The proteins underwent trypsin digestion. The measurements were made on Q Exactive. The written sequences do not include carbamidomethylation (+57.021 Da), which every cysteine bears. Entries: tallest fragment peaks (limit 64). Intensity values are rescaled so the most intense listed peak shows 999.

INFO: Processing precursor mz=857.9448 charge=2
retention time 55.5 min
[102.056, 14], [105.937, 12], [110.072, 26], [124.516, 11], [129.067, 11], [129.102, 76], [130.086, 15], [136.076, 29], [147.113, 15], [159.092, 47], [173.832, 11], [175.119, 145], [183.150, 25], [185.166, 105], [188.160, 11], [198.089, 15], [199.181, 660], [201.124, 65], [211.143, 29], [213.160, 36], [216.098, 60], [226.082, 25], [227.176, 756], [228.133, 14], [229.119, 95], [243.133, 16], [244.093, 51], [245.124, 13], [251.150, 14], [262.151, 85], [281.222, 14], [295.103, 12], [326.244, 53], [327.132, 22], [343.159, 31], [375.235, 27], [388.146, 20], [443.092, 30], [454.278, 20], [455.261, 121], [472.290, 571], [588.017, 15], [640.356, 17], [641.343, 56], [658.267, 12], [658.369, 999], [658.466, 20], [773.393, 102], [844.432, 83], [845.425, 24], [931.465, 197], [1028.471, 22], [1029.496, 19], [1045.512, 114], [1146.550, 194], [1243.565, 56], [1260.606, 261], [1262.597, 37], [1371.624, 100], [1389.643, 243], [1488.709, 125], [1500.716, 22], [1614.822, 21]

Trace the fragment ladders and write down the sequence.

The neutral mass is 1713.875 Da for the 2+ precursor at m/z 857.9448.

y series, read from the C-terminus, starting from water plus a proton (19.018):
y1 175.119: +156.101 = R
y2 262.151: +87.032 = S
y3 375.235: +113.084 = L/I
y4 472.290: +97.055 = P
y5 658.369: +186.079 = W
y6 773.393: +115.024 = D
y7 844.432: +71.039 = A
y8 931.465: +87.033 = S
y9 1045.512: +114.047 = N
y10 1146.550: +101.038 = T
y11 1260.606: +114.056 = N
y12 1389.643: +129.037 = E
y13 1488.709: +99.066 = V
Delta (MH+ - last y): 226.17 = a gap consistent with L/I + L/I

Here is the b series, read from the N-terminus and starting from a proton (1.007):
b2 227.176: +226.169 = a gap consistent with L/I + L/I
b3 326.244: +99.068 = V

That gives [226.169 Da]VENTNSADWPLSR; these steps do not settle the rest. L = Leu or Ile.

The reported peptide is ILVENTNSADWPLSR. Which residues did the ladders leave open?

IL accounts for the 226.169 gap (calc. 226.168).
Peptide mass: 1713.869 Da (calculated).

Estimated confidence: 0.99
Interpreted peaks:
102.056  immonium E
159.092  immonium W
175.119  y1
183.150  internal PL-CO
185.166  internal LV-CO
198.089  internal NT-H2O
199.181  a2
201.124  internal LS
211.143  internal PL
213.160  internal LV
216.098  internal NT
226.082  internal EN-H2O
227.176  b2
229.119  internal VE
244.093  internal EN
245.124  y2-NH3
262.151  y2
326.244  b3
343.159  internal VEN
375.235  y3
388.146  internal NSAD
454.278  y4-H2O
455.261  y4-NH3
472.290  y4
640.356  y5-H2O
641.343  y5-NH3
658.369  y5
773.393  y6
844.432  y7
931.465  y8
1028.471  y9-NH3
1045.512  y9
1146.550  y10
1243.565  y11-NH3
1260.606  y11
1371.624  y12-H2O
1389.643  y12
1488.709  y13